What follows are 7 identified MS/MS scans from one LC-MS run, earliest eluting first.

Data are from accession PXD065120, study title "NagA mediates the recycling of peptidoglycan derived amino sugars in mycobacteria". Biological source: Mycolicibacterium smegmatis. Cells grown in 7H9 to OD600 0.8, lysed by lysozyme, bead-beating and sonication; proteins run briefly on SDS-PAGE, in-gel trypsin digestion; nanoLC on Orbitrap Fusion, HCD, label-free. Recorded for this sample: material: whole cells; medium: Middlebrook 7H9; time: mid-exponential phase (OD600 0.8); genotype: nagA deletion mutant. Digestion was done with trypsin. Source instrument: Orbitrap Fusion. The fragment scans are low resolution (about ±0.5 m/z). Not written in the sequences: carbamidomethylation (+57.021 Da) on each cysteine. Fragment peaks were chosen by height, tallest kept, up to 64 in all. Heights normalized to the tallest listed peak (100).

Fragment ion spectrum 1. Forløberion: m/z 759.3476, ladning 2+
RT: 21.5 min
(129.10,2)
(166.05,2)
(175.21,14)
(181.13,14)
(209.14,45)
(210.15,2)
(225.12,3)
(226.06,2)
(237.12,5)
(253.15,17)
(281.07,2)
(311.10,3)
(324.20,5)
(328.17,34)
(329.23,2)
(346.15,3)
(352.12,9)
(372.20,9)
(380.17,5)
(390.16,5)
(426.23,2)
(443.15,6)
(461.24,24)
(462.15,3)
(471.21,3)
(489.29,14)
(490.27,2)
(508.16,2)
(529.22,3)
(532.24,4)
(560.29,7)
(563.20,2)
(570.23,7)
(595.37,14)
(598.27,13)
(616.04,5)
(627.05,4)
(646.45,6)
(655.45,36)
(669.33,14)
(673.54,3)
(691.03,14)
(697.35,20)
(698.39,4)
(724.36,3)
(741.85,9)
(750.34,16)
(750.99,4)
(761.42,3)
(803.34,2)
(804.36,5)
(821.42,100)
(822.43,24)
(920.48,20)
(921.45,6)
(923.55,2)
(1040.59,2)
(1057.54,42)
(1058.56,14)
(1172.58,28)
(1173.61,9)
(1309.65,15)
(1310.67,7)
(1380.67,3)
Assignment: HAHDHVPESGFER, probability 0.99
Calculated monoisotopic mass: 1516.6807 Da | Explained intensity: 80% | Residues the ladder does not order: G10-E12
Peak labels:
(129.10,2) "?"
(166.05,2) "?"
(175.21,14) "y1"
(181.13,14) "a2"
(209.14,45) "b2"
(210.15,2) "?"
(225.12,3) "?"
(226.06,2) "?"
(237.12,5) "?"
(253.15,17) "?"
(281.07,2) "?"
(311.10,3) "?"
(324.20,5) "?"
(328.17,34) "b3-18"
(329.23,2) "?"
(346.15,3) "b3"
(352.12,9) "?"
(372.20,9) "?"
(380.17,5) "?"
(390.16,5) "?"
(426.23,2) "?"
(443.15,6) "b4-18"
(461.24,24) "b4"
(462.15,3) "b4 M+1"
(471.21,3) "?"
(489.29,14) "?"
(490.27,2) "?"
(508.16,2) "y4"
(529.22,3) "y9^2"
(532.24,4) "?"
(560.29,7) "?"
(563.20,2) "?"
(570.23,7) "a5"
(595.37,14) "y5"
(598.27,13) "b5"
(616.04,5) "?"
(627.05,4) "?"
(646.45,6) "?"
(655.45,36) "y11^2"
(669.33,14) "a6"
(673.54,3) "?"
(691.03,14) "y12^2"
(697.35,20) "b6"
(698.39,4) "b6 M+1"
(724.36,3) "y6"
(741.85,9) "?"
(750.34,16) "precursor-18^2"
(750.99,4) "?"
(761.42,3) "?"
(803.34,2) "y7-18"
(804.36,5) "y7-17"
(821.42,100) "y7"
(822.43,24) "y7 M+1"
(920.48,20) "y8"
(921.45,6) "y8 M+1"
(923.55,2) "b8"
(1040.59,2) "y9-17"
(1057.54,42) "y9"
(1058.56,14) "y9 M+1"
(1172.58,28) "y10"
(1173.61,9) "y10 M+1"
(1309.65,15) "y11"
(1310.67,7) "y11 M+1"
(1380.67,3) "y12"

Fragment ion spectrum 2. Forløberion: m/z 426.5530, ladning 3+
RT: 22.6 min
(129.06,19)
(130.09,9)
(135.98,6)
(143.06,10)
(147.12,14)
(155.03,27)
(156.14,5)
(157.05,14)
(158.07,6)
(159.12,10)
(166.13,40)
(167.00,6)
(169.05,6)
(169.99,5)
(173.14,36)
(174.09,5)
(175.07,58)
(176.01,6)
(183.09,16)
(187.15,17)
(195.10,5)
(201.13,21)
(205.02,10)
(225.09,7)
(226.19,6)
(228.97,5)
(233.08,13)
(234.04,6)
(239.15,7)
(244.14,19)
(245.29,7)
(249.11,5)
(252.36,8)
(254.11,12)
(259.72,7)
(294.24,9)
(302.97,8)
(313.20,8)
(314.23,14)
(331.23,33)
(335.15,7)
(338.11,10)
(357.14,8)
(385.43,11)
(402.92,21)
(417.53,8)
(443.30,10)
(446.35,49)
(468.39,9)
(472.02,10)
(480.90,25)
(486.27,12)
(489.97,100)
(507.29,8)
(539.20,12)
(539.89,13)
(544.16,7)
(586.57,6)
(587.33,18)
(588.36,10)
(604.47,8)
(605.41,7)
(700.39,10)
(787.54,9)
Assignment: EAVSSSLTGDRR, probability 0.99
Calculated monoisotopic mass: 1276.6371 Da | Explained intensity: 50% | Residues the ladder does not order: E1-A2, S6-L7, T8-D10
Peak labels:
(129.06,19) "?"
(130.09,9) "?"
(135.98,6) "?"
(143.06,10) "?"
(147.12,14) "?"
(155.03,27) "?"
(156.14,5) "?"
(157.05,14) "?"
(158.07,6) "?"
(159.12,10) "?"
(166.13,40) "y2^2"
(167.00,6) "?"
(169.05,6) "?"
(169.99,5) "?"
(173.14,36) "a2"
(174.09,5) "?"
(175.07,58) "y1"
(176.01,6) "?"
(183.09,16) "b2-18"
(187.15,17) "?"
(195.10,5) "?"
(201.13,21) "b2"
(205.02,10) "?"
(225.09,7) "?"
(226.19,6) "?"
(228.97,5) "?"
(233.08,13) "?"
(234.04,6) "?"
(239.15,7) "?"
(244.14,19) "?"
(245.29,7) "?"
(249.11,5) "?"
(252.36,8) "?"
(254.11,12) "?"
(259.72,7) "?"
(294.24,9) "?"
(302.97,8) "y5^2"
(313.20,8) "y2-18"
(314.23,14) "y2-17"
(331.23,33) "y2"
(335.15,7) "?"
(338.11,10) "?"
(357.14,8) "?"
(385.43,11) "?"
(402.92,21) "y7^2"
(417.53,8) "?"
(443.30,10) "?"
(446.35,49) "y3 or y8^2"
(468.39,9) "?"
(472.02,10) "?"
(480.90,25) "?"
(486.27,12) "y4-17"
(489.97,100) "y9^2"
(507.29,8) "?"
(539.20,12) "y10^2"
(539.89,13) "?"
(544.16,7) "?"
(586.57,6) "?"
(587.33,18) "y5-17"
(588.36,10) "?"
(604.47,8) "y5"
(605.41,7) "?"
(700.39,10) "?"
(787.54,9) "?"

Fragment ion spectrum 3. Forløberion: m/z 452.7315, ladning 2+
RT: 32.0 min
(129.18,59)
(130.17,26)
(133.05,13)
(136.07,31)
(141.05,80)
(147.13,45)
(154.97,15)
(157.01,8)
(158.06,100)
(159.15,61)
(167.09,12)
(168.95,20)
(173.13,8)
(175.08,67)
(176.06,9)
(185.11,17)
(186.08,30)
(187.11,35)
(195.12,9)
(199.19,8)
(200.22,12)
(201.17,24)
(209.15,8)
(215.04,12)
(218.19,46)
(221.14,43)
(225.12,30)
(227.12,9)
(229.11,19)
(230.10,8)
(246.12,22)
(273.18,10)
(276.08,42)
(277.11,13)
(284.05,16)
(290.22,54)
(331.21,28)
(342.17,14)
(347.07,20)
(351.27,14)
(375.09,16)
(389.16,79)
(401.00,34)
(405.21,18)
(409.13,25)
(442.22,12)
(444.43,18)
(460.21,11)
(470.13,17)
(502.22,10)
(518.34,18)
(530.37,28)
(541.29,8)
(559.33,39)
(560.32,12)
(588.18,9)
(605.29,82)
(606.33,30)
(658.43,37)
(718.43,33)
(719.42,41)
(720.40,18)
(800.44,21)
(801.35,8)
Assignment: NACDLLAK, probability 0.99
Calculated monoisotopic mass: 903.4484 Da | Explained intensity: 26% | Residues the ladder does not order: N1-A2, D4-L5
Peak labels:
(129.18,59) "y1-18"
(130.17,26) "?"
(133.05,13) "?"
(136.07,31) "?"
(141.05,80) "?"
(147.13,45) "y1"
(154.97,15) "?"
(157.01,8) "?"
(158.06,100) "a2"
(159.15,61) "?"
(167.09,12) "?"
(168.95,20) "?"
(173.13,8) "?"
(175.08,67) "?"
(176.06,9) "?"
(185.11,17) "?"
(186.08,30) "b2"
(187.11,35) "?"
(195.12,9) "?"
(199.19,8) "?"
(200.22,12) "y2-18"
(201.17,24) "y2-17"
(209.15,8) "?"
(215.04,12) "?"
(218.19,46) "y2"
(221.14,43) "?"
(225.12,30) "?"
(227.12,9) "?"
(229.11,19) "?"
(230.10,8) "?"
(246.12,22) "?"
(273.18,10) "?"
(276.08,42) "?"
(277.11,13) "?"
(284.05,16) "?"
(290.22,54) "?"
(331.21,28) "y3"
(342.17,14) "?"
(347.07,20) "?"
(351.27,14) "?"
(375.09,16) "?"
(389.16,79) "?"
(401.00,34) "?"
(405.21,18) "?"
(409.13,25) "?"
(442.22,12) "?"
(444.43,18) "?"
(460.21,11) "?"
(470.13,17) "?"
(502.22,10) "?"
(518.34,18) "?"
(530.37,28) "?"
(541.29,8) "?"
(559.33,39) "y5"
(560.32,12) "y5 M+1"
(588.18,9) "?"
(605.29,82) "?"
(606.33,30) "?"
(658.43,37) "?"
(718.43,33) "?"
(719.42,41) "y6"
(720.40,18) "y6 M+1"
(800.44,21) "?"
(801.35,8) "?"

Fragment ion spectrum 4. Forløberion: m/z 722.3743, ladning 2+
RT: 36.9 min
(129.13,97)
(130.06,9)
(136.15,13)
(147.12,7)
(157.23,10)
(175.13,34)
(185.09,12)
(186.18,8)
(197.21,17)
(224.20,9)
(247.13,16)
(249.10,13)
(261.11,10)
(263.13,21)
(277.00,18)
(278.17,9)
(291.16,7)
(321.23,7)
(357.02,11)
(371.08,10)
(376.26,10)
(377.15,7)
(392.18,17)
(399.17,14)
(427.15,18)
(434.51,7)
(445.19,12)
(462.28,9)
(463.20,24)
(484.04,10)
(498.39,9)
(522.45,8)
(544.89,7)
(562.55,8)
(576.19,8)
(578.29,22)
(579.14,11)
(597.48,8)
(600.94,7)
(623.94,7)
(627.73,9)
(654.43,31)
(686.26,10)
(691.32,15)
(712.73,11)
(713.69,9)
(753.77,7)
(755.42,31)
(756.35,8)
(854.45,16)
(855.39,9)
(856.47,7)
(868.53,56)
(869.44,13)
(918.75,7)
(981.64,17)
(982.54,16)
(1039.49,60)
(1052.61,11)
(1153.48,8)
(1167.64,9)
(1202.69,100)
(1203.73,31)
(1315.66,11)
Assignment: KIYGGAYIAMNSR, probability 0.99
Calculated monoisotopic mass: 1442.7340 Da | Explained intensity: 35% | Residues the ladder does not order: A9-M10, N11-S12
Peak labels:
(129.13,97) "?"
(130.06,9) "?"
(136.15,13) "imm Y"
(147.12,7) "?"
(157.23,10) "?"
(175.13,34) "y1"
(185.09,12) "?"
(186.18,8) "?"
(197.21,17) "?"
(224.20,9) "b2-18"
(247.13,16) "?"
(249.10,13) "?"
(261.11,10) "?"
(263.13,21) "?"
(277.00,18) "?"
(278.17,9) "?"
(291.16,7) "?"
(321.23,7) "?"
(357.02,11) "?"
(371.08,10) "?"
(376.26,10) "y3"
(377.15,7) "?"
(392.18,17) "?"
(399.17,14) "?"
(427.15,18) "?"
(434.51,7) "?"
(445.19,12) "b4-17"
(462.28,9) "b4"
(463.20,24) "y8^2"
(484.04,10) "?"
(498.39,9) "?"
(522.45,8) "?"
(544.89,7) "?"
(562.55,8) "?"
(576.19,8) "?"
(578.29,22) "y5"
(579.14,11) "?"
(597.48,8) "?"
(600.94,7) "?"
(623.94,7) "?"
(627.73,9) "?"
(654.43,31) "?"
(686.26,10) "?"
(691.32,15) "y6"
(712.73,11) "?"
(713.69,9) "?"
(753.77,7) "?"
(755.42,31) "?"
(756.35,8) "?"
(854.45,16) "y7"
(855.39,9) "y7 M+1"
(856.47,7) "?"
(868.53,56) "?"
(869.44,13) "?"
(918.75,7) "?"
(981.64,17) "?"
(982.54,16) "?"
(1039.49,60) "y10"
(1052.61,11) "?"
(1153.48,8) "?"
(1167.64,9) "?"
(1202.69,100) "y11"
(1203.73,31) "y11 M+1"
(1315.66,11) "y12"

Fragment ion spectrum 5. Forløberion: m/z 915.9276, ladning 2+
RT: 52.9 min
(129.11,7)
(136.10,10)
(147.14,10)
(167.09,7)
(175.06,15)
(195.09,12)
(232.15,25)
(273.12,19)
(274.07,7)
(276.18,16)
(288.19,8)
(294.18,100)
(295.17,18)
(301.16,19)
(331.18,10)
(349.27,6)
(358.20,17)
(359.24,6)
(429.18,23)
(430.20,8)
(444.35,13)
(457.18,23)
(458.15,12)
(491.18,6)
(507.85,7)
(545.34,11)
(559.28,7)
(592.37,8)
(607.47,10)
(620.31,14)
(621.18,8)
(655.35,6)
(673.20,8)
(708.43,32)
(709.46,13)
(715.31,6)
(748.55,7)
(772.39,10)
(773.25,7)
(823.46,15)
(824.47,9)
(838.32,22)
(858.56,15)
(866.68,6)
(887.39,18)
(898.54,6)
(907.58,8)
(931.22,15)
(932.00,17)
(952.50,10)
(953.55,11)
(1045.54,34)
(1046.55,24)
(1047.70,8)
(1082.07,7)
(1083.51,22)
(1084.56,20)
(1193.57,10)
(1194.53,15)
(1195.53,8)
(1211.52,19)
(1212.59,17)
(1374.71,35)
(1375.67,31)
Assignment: VGHYYQMEDTYLVGR, probability 0.99
Calculated monoisotopic mass: 1829.8407 Da | Explained intensity: 56% | Residues the ladder does not order: G2-H3
Peak labels:
(129.11,7) "a2"
(136.10,10) "imm Y"
(147.14,10) "?"
(167.09,7) "?"
(175.06,15) "y1"
(195.09,12) "?"
(232.15,25) "y2"
(273.12,19) "?"
(274.07,7) "?"
(276.18,16) "b3-18"
(288.19,8) "?"
(294.18,100) "b3"
(295.17,18) "?"
(301.16,19) "?"
(331.18,10) "y3"
(349.27,6) "?"
(358.20,17) "?"
(359.24,6) "?"
(429.18,23) "a4"
(430.20,8) "?"
(444.35,13) "y4"
(457.18,23) "b4"
(458.15,12) "?"
(491.18,6) "?"
(507.85,7) "?"
(545.34,11) "?"
(559.28,7) "?"
(592.37,8) "a5"
(607.47,10) "y5"
(620.31,14) "b5"
(621.18,8) "b5 M+1"
(655.35,6) "?"
(673.20,8) "?"
(708.43,32) "y6"
(709.46,13) "y6 M+1"
(715.31,6) "?"
(748.55,7) "b6"
(772.39,10) "?"
(773.25,7) "?"
(823.46,15) "y7"
(824.47,9) "y7 M+1"
(838.32,22) "?"
(858.56,15) "?"
(866.68,6) "y14^2"
(887.39,18) "?"
(898.54,6) "?"
(907.58,8) "?"
(931.22,15) "?"
(932.00,17) "?"
(952.50,10) "y8"
(953.55,11) "?"
(1045.54,34) "?"
(1046.55,24) "?"
(1047.70,8) "?"
(1082.07,7) "?"
(1083.51,22) "y9"
(1084.56,20) "?"
(1193.57,10) "y10-18"
(1194.53,15) "y10-17"
(1195.53,8) "y10-17 M+1"
(1211.52,19) "y10"
(1212.59,17) "y10 M+1"
(1374.71,35) "y11"
(1375.67,31) "y11 M+1"

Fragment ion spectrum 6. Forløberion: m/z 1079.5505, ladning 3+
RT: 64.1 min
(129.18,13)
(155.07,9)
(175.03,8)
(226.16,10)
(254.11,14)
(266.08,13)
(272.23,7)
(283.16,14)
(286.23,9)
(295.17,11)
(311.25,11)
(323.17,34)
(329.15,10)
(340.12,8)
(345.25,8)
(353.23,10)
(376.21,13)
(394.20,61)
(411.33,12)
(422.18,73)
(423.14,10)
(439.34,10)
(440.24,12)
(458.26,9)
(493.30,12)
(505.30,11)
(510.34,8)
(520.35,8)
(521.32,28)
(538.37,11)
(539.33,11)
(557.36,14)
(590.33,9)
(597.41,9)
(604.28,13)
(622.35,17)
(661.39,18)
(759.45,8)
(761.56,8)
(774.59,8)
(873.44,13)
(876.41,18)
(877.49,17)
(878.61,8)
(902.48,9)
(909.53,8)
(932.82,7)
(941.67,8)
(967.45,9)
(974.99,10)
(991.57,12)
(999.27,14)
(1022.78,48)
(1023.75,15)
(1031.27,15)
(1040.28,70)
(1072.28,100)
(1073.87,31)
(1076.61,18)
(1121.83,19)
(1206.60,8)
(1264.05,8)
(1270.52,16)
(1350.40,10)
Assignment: QGPGVVTAGDIVPPAGVTVHNPDM[Oxidation]HIATLNDK, probability 0.90
Calculated monoisotopic mass: 3235.6296 Da | Explained intensity: 48% | Residues the ladder does not order: Q1-P3, T7-A8, G9-I11, P13-V19, H20-N21, P22-H25, T28-L29, N30-K32
Peak labels:
(129.18,13) "y1-18"
(155.07,9) "?"
(175.03,8) "?"
(226.16,10) "?"
(254.11,14) "?"
(266.08,13) "b3-17"
(272.23,7) "?"
(283.16,14) "b3"
(286.23,9) "?"
(295.17,11) "?"
(311.25,11) "?"
(323.17,34) "b4-17"
(329.15,10) "?"
(340.12,8) "b4"
(345.25,8) "?"
(353.23,10) "?"
(376.21,13) "y3"
(394.20,61) "?"
(411.33,12) "?"
(422.18,73) "b5-17"
(423.14,10) "b5-17 M+1"
(439.34,10) "b5"
(440.24,12) "?"
(458.26,9) "?"
(493.30,12) "?"
(505.30,11) "?"
(510.34,8) "a6"
(520.35,8) "b6-18"
(521.32,28) "b6-17"
(538.37,11) "b6"
(539.33,11) "?"
(557.36,14) "?"
(590.33,9) "y5"
(597.41,9) "?"
(604.28,13) "?"
(622.35,17) "b7-17"
(661.39,18) "y6"
(759.45,8) "?"
(761.56,8) "y13^2"
(774.59,8) "y7"
(873.44,13) "?"
(876.41,18) "?"
(877.49,17) "?"
(878.61,8) "?"
(902.48,9) "?"
(909.53,8) "?"
(932.82,7) "?"
(941.67,8) "?"
(967.45,9) "?"
(974.99,10) "y18^2 or b21-18^2"
(991.57,12) "?"
(999.27,14) "?"
(1022.78,48) "?"
(1023.75,15) "?"
(1031.27,15) "?"
(1040.28,70) "?"
(1072.28,100) "y20^2"
(1073.87,31) "precursor-18^3"
(1076.61,18) "b12-18"
(1121.83,19) "y21^2"
(1206.60,8) "?"
(1264.05,8) "y24^2"
(1270.52,16) "y11"
(1350.40,10) "y26^2"

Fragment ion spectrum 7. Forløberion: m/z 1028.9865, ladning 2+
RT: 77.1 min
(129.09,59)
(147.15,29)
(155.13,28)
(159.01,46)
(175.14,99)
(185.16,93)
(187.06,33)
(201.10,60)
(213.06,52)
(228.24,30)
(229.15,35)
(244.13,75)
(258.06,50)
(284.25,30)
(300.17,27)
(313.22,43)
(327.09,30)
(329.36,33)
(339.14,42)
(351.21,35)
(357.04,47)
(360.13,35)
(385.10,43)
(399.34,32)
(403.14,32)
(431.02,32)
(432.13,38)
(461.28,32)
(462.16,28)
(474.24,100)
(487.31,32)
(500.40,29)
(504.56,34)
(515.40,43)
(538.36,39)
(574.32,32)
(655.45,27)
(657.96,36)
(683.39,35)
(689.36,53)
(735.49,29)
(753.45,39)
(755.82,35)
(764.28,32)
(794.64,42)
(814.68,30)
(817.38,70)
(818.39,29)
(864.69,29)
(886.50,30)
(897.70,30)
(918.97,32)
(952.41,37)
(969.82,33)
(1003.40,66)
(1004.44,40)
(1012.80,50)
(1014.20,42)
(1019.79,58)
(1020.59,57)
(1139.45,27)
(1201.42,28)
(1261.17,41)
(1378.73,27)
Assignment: GVSLIGEFNHWGGNDAPMR, probability 0.90
Calculated monoisotopic mass: 2055.9585 Da | Explained intensity: 25% | Residues the ladder does not order: G1-S3, L4-H10, G12-D15, P17-M18
Peak labels:
(129.09,59) "a2"
(147.15,29) "?"
(155.13,28) "?"
(159.01,46) "imm W"
(175.14,99) "y1"
(185.16,93) "?"
(187.06,33) "?"
(201.10,60) "?"
(213.06,52) "?"
(228.24,30) "?"
(229.15,35) "?"
(244.13,75) "b3"
(258.06,50) "?"
(284.25,30) "?"
(300.17,27) "?"
(313.22,43) "?"
(327.09,30) "?"
(329.36,33) "?"
(339.14,42) "?"
(351.21,35) "?"
(357.04,47) "?"
(360.13,35) "?"
(385.10,43) "?"
(399.34,32) "?"
(403.14,32) "y3"
(431.02,32) "?"
(432.13,38) "?"
(461.28,32) "?"
(462.16,28) "?"
(474.24,100) "y4"
(487.31,32) "?"
(500.40,29) "?"
(504.56,34) "?"
(515.40,43) "?"
(538.36,39) "?"
(574.32,32) "?"
(655.45,27) "?"
(657.96,36) "?"
(683.39,35) "?"
(689.36,53) "?"
(735.49,29) "?"
(753.45,39) "?"
(755.82,35) "?"
(764.28,32) "?"
(794.64,42) "?"
(814.68,30) "?"
(817.38,70) "y8"
(818.39,29) "y8 M+1"
(864.69,29) "?"
(886.50,30) "?"
(897.70,30) "?"
(918.97,32) "?"
(952.41,37) "?"
(969.82,33) "?"
(1003.40,66) "y9"
(1004.44,40) "y9 M+1"
(1012.80,50) "?"
(1014.20,42) "?"
(1019.79,58) "precursor-18^2"
(1020.59,57) "?"
(1139.45,27) "?"
(1201.42,28) "?"
(1261.17,41) "?"
(1378.73,27) "?"